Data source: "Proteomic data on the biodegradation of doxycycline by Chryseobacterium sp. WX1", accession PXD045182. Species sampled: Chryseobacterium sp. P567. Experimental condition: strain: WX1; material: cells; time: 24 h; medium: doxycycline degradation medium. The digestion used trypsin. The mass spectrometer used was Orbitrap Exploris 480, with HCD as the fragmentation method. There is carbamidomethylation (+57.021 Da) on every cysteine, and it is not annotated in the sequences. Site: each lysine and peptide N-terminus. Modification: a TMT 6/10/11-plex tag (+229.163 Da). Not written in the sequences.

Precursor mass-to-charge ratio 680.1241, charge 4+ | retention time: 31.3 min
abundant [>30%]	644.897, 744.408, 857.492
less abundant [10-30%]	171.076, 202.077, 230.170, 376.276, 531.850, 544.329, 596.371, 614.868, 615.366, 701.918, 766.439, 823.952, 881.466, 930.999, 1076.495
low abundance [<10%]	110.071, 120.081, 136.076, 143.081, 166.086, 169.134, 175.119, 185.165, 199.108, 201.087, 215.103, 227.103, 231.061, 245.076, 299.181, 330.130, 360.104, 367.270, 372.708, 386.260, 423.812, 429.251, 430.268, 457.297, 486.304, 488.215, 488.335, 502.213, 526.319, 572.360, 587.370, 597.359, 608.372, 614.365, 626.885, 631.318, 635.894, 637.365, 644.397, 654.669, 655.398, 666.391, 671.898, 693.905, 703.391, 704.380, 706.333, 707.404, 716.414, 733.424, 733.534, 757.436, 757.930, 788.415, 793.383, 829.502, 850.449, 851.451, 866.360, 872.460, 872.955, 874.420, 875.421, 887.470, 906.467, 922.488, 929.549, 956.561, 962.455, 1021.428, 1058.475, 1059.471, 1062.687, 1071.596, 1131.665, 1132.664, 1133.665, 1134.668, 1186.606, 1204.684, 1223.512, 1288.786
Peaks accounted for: y1 +K 376.276, y2 +K 733.534, y2++ 367.270, y3++ +L 423.812, y4++ +E 488.335, y5 +S 1062.687, y5++ 531.850, y6++ +E 596.371, y7 +P 1288.786, y7++ 644.897, y7+++ 430.268, y8++ +N 701.918, y9++ +E 766.439, y10++ +D 823.952, y11++ +D 881.466, y12++ +V 930.999, b2 +GV 386.260, b3 +A 457.297, b4 +S 544.329, b5 +A 615.366, b6 +E 744.408, b7 +I 857.492, b8 +V 956.561, b9 +D 1071.596, b10 +D 1186.606, y6-H2O++ 587.370, y7-H2O++ 635.894, y9-H2O++ 757.436, y9-NH3++ 757.930, y11-H2O++ 872.460, y11-NH3++ 872.955, y12-NH3++ 922.488, b4-H2O 526.319, b5-H2O 597.359, a6 716.414, a7 829.502, internal PE-CO 199.108, internal AE 201.087, internal VD 215.103, internal PE 227.103, internal DD 231.061, internal DE 245.076, internal VDD 330.130, internal DDE 360.104, tag ion 230.170
Possible peptides:
1. GVASAEIVDDENPESELKK, 0.99
Mods: only the fixed ones
Chemical formula: C109[13C]12H200N25[15N]3O41
Calculated monoisotopic mass: 2716.4739 Da
Precursor error: -2.4 ppm
Share of listed intensity explained: 67%
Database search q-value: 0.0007
Protein match: Uncharacterized protein (EU348_04225, A0A411DJ57)
Stretches of unproven order: G1-V2